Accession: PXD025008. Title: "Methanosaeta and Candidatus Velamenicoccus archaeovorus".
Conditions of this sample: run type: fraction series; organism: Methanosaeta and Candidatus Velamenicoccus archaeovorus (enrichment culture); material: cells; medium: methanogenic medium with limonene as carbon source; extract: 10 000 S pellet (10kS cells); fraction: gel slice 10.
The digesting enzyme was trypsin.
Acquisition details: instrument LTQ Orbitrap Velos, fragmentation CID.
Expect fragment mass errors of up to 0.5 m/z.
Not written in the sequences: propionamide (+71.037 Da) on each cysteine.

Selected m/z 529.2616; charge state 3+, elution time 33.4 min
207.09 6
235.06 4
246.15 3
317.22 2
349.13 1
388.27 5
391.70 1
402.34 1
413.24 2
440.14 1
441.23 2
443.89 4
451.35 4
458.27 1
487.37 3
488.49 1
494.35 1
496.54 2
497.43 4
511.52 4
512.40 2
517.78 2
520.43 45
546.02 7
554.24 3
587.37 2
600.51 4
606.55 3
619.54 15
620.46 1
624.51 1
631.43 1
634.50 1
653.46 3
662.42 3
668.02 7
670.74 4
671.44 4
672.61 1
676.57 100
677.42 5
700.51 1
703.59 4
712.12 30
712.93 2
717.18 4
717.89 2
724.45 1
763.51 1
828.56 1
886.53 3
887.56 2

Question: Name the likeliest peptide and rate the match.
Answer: YANFCLGQKDEVK, confident

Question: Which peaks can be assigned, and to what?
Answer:
246.15	y2
546.02	y9^2
619.54	y10^2
676.57	y11^2
712.12	y12^2
235.06	b2
606.55	b10^2
670.74	b11^2
207.09	a2

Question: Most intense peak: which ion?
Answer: Ion: y11^2. m/z: 676.57. Corresponds to the last 11 residues (NFCLGQKDEVK), charge 2+.